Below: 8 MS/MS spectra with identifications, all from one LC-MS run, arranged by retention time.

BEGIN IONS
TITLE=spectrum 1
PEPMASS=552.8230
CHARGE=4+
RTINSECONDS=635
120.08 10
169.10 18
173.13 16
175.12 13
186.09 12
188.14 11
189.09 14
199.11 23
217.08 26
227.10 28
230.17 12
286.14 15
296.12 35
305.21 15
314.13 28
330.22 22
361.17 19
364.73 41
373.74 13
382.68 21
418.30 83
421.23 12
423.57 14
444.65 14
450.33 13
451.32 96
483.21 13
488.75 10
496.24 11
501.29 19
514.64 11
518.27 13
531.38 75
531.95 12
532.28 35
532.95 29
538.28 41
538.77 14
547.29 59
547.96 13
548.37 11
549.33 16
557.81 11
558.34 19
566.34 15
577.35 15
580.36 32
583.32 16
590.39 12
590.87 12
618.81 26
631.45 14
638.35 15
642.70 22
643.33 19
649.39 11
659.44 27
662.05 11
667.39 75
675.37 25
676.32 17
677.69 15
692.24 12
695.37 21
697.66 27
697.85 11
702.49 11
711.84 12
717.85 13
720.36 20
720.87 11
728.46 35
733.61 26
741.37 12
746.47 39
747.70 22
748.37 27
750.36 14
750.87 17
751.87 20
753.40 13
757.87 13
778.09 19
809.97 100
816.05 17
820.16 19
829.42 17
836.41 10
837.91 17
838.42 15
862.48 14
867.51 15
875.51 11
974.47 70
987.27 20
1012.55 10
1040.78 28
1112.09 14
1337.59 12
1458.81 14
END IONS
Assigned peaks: 451.32 (y1 +K[TMTpro]), 580.36 (y2 +E), 667.39 (y3 +S), 867.51 (y5 +SI), 675.37 (y10^2), 418.30 (b1 +[TMTpro]-L), 531.38 (b2 +L), 659.44 (b3 +Q), 746.47 (b4 +S), 649.39 (y3-18), 728.46 (b4-18), 631.45 (a3), 296.12 (int PES-18), 314.13 (int PES), 305.21 (whole tag)
Ranking:
- [TMTpro]-LLQSIGQAPESISEK[TMTpro] (99%)
PTMs: a TMTpro tag on the N-terminus and a TMTpro tag on K15
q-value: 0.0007

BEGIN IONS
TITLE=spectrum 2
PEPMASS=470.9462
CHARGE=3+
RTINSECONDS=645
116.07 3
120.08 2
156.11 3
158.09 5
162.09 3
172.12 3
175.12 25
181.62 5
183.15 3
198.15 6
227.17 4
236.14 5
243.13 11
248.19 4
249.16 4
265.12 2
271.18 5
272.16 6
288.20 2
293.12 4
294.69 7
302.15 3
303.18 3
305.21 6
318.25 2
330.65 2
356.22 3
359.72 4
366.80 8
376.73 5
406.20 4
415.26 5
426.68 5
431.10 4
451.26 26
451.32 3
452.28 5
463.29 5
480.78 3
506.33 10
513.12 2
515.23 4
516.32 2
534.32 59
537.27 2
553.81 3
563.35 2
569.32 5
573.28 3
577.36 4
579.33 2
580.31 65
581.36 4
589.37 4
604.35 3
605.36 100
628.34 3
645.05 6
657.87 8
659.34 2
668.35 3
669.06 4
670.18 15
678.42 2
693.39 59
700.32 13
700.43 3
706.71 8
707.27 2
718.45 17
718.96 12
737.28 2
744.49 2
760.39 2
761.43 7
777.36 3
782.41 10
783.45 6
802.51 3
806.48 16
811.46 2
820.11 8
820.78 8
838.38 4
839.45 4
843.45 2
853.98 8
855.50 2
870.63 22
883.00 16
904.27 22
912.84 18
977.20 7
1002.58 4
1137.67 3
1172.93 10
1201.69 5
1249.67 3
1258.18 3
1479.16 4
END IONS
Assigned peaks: 175.12 (y1 +R), 288.20 (y2 +L), 451.26 (y3 +Y), 580.31 (y4 +E), 693.39 (y5 +L), 806.48 (y6 +I), 463.29 (b2 +[TMTpro]-GT), 534.32 (b3 +A), 605.36 (b4 +A), 718.45 (b5 +I), 158.09 (y1-17), 271.18 (y2-17), 516.32 (b3-18), 700.43 (b5-18), 506.33 (a3), 577.36 (a4), 227.17 (int IL), 243.13 (int LE), 356.22 (int ILE), 406.20 (int LEY), 305.21 (whole tag)
Ranking:
- [TMTpro]-GTAAILEYLR (99%)
PTMs: a TMTpro tag on the N-terminus
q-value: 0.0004

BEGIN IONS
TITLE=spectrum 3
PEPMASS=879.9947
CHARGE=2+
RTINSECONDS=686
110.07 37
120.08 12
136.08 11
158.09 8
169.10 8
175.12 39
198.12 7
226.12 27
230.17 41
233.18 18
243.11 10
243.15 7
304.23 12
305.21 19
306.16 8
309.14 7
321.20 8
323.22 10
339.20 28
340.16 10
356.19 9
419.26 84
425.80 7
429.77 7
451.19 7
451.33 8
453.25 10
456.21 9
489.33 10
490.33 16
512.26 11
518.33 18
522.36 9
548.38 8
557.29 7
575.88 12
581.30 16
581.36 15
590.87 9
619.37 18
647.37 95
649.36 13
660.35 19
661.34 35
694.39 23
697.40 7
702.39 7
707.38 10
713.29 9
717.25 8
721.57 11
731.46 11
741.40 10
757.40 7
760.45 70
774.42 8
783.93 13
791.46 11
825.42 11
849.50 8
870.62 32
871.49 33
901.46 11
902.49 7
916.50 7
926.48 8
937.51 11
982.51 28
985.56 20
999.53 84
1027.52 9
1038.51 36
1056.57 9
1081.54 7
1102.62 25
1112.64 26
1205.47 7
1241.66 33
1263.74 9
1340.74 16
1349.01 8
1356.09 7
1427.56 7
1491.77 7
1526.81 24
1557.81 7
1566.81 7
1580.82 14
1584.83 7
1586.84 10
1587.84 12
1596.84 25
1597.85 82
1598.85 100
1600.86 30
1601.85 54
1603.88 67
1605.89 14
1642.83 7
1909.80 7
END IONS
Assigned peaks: 175.12 (y1 +R), 306.16 (y2 +M), 661.34 (y5 +NQL), 774.42 (y6 +L), 902.49 (y7 +Q), 999.53 (y8 +P), 1112.64 (y9 +I), 1241.66 (y10 +E), 419.26 (b1 +[TMTpro]-N), 518.33 (b2 +V), 647.37 (b3 +E), 760.45 (b4 +I), 985.56 (b6 +PQ), 1340.74 (b9 +LNQ), 158.09 (y1-17), 757.40 (y6-17), 982.51 (y8-17), 490.33 (a2), 619.37 (a3), 871.49 (prec-17^2), 339.20 (int IPQ), 356.19 (int QLN), 453.25 (int PQLN), 581.30 (int PQLNQ), 694.39 (int PQLNQL), 305.21 (whole tag)
Ranking:
- [TMTpro]-NVEIPQLNQLMR (99%)
PTMs: a TMTpro tag on the N-terminus
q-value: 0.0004

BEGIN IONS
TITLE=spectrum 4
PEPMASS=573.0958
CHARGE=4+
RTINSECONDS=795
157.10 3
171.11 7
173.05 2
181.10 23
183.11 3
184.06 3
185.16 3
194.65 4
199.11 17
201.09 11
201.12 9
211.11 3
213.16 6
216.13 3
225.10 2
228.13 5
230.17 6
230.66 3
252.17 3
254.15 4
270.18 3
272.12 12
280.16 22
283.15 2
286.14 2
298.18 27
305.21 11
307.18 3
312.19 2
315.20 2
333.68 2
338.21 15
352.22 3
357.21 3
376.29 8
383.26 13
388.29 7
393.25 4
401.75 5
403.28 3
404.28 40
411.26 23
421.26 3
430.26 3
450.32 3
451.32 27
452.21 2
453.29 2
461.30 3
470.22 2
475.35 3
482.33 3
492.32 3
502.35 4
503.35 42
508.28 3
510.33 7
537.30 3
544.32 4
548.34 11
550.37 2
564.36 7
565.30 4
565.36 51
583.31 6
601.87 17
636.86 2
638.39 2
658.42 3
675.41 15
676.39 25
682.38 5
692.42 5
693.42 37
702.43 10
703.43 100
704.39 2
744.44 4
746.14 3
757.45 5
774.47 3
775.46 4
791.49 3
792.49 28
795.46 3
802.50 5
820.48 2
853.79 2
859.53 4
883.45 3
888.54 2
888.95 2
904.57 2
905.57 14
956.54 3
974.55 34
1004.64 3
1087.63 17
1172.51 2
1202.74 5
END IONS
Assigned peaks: 451.32 (y1 +K[TMTpro]), 565.36 (y2 +N), 693.42 (y3 +Q), 792.49 (y4 +V), 905.57 (y5 +L), 453.29 (y5^2), 1004.64 (y6 +V), 1202.74 (y8 +PT), 601.87 (y8^2), 658.42 (y9^2 +I), 744.44 (y11^2 +GD), 404.28 (b1 +[TMTpro]-V), 503.35 (b2 +V), 703.43 (b4 +AE), 802.50 (b5 +V), 859.53 (b6 +G), 974.55 (b7 +D), 1087.63 (b8 +I), 548.34 (y2-17), 675.41 (y3-18), 676.39 (y3-17), 775.46 (y4-17), 888.54 (y5-17), 956.54 (b7-18), 376.29 (a1), 475.35 (a2), 157.10 (int VG), 171.11 (int VA), 173.05 (int GD), 181.10 (int PT-18), 183.11 (int TV-18), 185.16 (int VL-28), 199.11 (int PT), 201.09 (int AE), 201.12 (int TV), 213.16 (int VL), 228.13 (int VQ), 272.12 (int VGD), 280.16 (int PTV-18), 286.14 (int EVG), 298.18 (int PTV), 312.19 (int IPT), 411.26 (int IPTV), 510.33 (int PTVLV), 638.39 (int PTVLVQ), 305.21 (whole tag)
Ranking:
- [TMTpro]-VVAEVGDIPTVLVQNK[TMTpro] (99%)
PTMs: a TMTpro tag on the N-terminus and a TMTpro tag on K16
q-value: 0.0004

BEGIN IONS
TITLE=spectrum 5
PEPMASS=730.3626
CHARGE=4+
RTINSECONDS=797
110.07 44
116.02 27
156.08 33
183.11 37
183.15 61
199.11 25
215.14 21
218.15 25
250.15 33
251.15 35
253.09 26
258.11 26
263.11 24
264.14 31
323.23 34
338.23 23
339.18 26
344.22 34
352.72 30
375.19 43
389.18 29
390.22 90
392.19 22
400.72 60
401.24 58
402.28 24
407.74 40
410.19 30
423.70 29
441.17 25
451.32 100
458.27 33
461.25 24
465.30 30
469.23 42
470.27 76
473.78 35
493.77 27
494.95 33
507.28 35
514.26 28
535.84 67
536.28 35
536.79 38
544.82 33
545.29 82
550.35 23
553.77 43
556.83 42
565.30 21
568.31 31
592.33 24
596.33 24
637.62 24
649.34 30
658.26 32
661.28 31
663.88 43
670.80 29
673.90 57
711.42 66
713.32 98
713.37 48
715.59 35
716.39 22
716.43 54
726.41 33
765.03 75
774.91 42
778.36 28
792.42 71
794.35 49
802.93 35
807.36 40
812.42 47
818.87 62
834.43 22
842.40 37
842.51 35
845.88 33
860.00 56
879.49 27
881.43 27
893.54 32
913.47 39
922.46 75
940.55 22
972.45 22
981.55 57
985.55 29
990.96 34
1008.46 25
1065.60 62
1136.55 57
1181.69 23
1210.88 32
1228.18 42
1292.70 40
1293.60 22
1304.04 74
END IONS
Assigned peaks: 451.32 (y1 +K[TMTpro]), 842.51 (y4 +LYD), 470.27 (y5^2 +P), 592.33 (y7^2 +MI), 596.33 (b2 +[TMTpro]-YQ), 812.42 (b4 +TD), 972.45 (b5 +C[Carbamidomethyl]), 881.43 (y12-17^2)
Ranking:
- [TMTpro]-YQTDC[Carbamidomethyl]APNNGYFMIPLYDK[TMTpro] (90%)
PTMs: a TMTpro tag on the N-terminus, carbamidomethylation on C5 and a TMTpro tag on K19
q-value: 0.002

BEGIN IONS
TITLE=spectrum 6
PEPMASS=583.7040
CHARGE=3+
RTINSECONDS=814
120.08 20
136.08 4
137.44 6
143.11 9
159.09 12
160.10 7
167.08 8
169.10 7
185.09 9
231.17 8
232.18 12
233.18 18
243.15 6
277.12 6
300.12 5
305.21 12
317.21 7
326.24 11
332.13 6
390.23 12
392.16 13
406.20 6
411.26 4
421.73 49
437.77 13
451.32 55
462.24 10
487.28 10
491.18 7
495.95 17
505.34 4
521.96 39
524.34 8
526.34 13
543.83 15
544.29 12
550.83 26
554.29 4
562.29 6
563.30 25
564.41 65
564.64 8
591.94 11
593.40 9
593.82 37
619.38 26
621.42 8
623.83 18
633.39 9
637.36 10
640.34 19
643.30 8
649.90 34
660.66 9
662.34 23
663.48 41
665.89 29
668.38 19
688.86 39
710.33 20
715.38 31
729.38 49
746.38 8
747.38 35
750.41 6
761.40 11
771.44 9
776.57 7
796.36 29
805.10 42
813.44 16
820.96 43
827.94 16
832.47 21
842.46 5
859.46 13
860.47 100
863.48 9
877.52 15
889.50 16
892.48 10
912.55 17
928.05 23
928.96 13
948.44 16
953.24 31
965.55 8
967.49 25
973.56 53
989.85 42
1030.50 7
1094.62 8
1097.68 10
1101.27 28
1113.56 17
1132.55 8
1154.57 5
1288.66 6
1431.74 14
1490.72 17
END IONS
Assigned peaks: 451.32 (y1 +K[TMTpro]), 564.41 (y2 +L), 663.48 (y3 +V), 776.57 (y4 +L), 563.30 (b2 +[TMTpro]-EE), 747.38 (b4 +PS), 860.47 (b5 +L), 973.56 (b6 +L), 729.38 (b4-18), 842.46 (b5-18), 832.47 (a5), 326.24 (int LLV), 524.34 (int PSLLL), 305.21 (whole tag)
Ranking:
- [TMTpro]-EEPSLLLVLK[TMTpro] (99%)
PTMs: a TMTpro tag on the N-terminus and a TMTpro tag on K10
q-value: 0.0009

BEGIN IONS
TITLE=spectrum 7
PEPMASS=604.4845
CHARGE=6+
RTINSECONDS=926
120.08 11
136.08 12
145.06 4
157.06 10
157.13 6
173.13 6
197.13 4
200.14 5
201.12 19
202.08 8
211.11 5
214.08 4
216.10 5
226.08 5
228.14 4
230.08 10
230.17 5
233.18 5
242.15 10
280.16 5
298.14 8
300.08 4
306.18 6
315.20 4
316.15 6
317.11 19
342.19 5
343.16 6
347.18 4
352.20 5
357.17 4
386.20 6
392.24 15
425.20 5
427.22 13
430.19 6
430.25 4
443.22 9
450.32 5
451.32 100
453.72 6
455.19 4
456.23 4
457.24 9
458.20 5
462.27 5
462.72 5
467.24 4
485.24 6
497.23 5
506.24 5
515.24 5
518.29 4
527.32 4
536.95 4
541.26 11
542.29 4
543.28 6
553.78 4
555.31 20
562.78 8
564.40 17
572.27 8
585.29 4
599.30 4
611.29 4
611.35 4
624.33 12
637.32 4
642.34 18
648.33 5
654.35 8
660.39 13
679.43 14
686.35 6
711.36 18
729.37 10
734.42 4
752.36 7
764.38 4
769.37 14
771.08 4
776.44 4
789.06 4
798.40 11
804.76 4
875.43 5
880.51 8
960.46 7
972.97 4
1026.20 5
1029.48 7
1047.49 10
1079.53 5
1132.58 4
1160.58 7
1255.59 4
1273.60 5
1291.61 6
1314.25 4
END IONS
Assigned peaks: 451.32 (y1 +K[TMTpro]), 564.40 (y2 +L), 679.43 (y3 +D), 880.51 (y5 +SN), 392.24 (b1 +[TMTpro]-S), 555.31 (b2 +Y), 642.34 (b3 +S), 729.37 (b4 +S), 960.46 (b7 +SSG), 1047.49 (b8 +S), 1160.58 (b9 +L), 1291.61 (b10 +M), 776.44 (y4-17), 624.33 (b3-18), 711.36 (b4-18), 798.40 (b5-18), 1029.48 (b8-18), 1273.60 (b10-18), 527.32 (a2), 242.15 (int VAA), 298.14 (int DLS-18), 316.15 (int DLS), 317.11 (int SND), 343.16 (int NLD), 357.17 (int LEN), 386.20 (int SQVA), 427.22 (int PSLE), 430.19 (int ISND), 541.26 (int PSLEN), 654.35 (int PSLENL), 136.08 (immonium Y)
Ranking:
- [TMTpro]-SYSSSSGSLMPSLENLDLSQVAAISNDLK[TMTpro] (90%)
PTMs: a TMTpro tag on the N-terminus and a TMTpro tag on K29
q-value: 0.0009

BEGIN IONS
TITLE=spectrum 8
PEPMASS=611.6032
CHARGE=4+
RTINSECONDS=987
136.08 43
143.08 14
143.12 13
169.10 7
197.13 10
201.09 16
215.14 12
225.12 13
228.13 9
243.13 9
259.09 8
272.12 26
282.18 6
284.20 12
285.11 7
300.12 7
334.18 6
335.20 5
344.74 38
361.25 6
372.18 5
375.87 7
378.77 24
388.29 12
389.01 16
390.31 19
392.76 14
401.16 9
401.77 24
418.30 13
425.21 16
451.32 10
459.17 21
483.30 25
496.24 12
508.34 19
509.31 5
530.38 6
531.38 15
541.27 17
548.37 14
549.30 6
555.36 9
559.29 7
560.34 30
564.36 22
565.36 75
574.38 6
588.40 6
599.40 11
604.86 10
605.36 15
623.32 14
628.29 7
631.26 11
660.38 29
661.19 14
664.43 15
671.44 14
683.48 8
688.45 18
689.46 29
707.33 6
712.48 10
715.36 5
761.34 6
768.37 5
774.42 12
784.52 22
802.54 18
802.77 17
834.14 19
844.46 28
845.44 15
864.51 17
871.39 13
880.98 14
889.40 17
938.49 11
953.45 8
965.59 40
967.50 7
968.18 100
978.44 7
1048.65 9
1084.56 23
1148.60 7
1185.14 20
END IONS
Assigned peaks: 451.32 (y1 +K[TMTpro]), 508.34 (y2 +G), 565.36 (y3 +G), 664.43 (y4 +V), 864.51 (y6 +EA), 418.30 (b1 +[TMTpro]-L), 531.38 (b2 +L), 588.40 (b3 +G), 689.46 (b4 +T), 802.54 (b5 +I), 965.59 (b6 +Y), 671.44 (b4-18), 784.52 (b5-18), 1048.65 (b7-18), 390.31 (a1), 228.13 (int AVG), 272.12 (int AAE), 401.16 (int AAEE), 136.08 (immonium Y)
Ranking:
- [TMTpro]-LLGTIYTAAEEIEAVGGK[TMTpro] (99%)
PTMs: a TMTpro tag on the N-terminus and a TMTpro tag on K18
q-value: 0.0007

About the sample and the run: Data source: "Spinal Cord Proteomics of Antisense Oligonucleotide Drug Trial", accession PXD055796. Sample organism: Homo sapiens. Recorded for this sample: run type: fraction series; material: spinal cord tissue; extract: high-pH reversed-phase peptide fraction; fraction: 05. Proteolysis: trypsin. MS instrument: Orbitrap Astral | fragmentation: HCD.